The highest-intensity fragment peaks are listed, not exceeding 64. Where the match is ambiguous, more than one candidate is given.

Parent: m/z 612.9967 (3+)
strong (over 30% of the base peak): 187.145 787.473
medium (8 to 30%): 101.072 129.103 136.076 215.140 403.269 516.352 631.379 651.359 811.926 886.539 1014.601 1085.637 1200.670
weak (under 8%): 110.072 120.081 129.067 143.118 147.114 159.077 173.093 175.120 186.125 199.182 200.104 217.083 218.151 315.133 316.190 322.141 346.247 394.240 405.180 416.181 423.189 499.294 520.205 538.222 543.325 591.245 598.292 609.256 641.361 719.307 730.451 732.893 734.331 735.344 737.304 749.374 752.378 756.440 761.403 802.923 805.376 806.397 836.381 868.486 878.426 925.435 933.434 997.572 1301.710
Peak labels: nothing assigned
Proposed peptides: no peptide assigned

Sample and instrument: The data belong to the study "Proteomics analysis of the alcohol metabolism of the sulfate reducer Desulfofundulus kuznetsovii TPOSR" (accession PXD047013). Source organism: Desulfofundulus sp. TPOSR. Sample details: strain: TPOSR (DSM 110707); genome: GCF_011393055.1; material: cells; treatment: lactate (20 mM) as electron donor; time: mid-exponential phase. The digesting enzyme was trypsin. MS/MS on Orbitrap Exploris 480, fragmentation by HCD.